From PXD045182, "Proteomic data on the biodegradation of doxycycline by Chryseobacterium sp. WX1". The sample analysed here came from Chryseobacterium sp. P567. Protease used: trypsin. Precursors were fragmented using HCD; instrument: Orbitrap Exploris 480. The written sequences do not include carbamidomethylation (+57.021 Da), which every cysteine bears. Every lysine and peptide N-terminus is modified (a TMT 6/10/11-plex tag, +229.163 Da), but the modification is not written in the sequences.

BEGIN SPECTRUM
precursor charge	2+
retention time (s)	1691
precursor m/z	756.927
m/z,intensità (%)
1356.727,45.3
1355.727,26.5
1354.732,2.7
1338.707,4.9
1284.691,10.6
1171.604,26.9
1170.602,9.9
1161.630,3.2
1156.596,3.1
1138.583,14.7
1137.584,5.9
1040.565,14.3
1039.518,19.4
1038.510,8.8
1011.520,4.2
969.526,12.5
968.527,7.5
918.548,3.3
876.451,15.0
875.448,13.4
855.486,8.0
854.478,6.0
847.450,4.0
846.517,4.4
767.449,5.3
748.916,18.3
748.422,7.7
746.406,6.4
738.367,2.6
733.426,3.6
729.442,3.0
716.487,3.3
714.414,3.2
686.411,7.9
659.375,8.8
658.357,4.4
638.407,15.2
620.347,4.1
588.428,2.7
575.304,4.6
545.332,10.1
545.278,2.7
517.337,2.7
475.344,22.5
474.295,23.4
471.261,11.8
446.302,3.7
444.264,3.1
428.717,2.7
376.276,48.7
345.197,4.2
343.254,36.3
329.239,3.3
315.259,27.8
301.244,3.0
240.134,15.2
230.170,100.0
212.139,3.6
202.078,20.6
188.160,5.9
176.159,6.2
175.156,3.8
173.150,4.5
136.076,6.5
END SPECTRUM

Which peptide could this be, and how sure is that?
1) IMANSEYVK, probability 99%

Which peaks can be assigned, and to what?
376.276 y1; 475.344 y2; 638.407 y3; 767.449 y4; 854.478 y5; 968.527 y6; 1170.602 y8; 343.254 b1; 474.295 b2; 545.332 b3; 659.375 b4; 746.406 b5; 875.448 b6; 1038.510 b7; 1137.584 b8; 315.259 a1; 446.302 a2; 517.337 a3; 847.450 a6; 748.422 prec-NH3(2+); 136.076 imm Y; 230.170 cleaved tag; 876.451 b6 M+1

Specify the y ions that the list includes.
y1, y2, y3, y4, y5, y6 and y8.

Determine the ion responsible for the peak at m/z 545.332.
The peak at m/z 545.332 comes from b3, that is, the first 3 residues (IMA), charge 1+.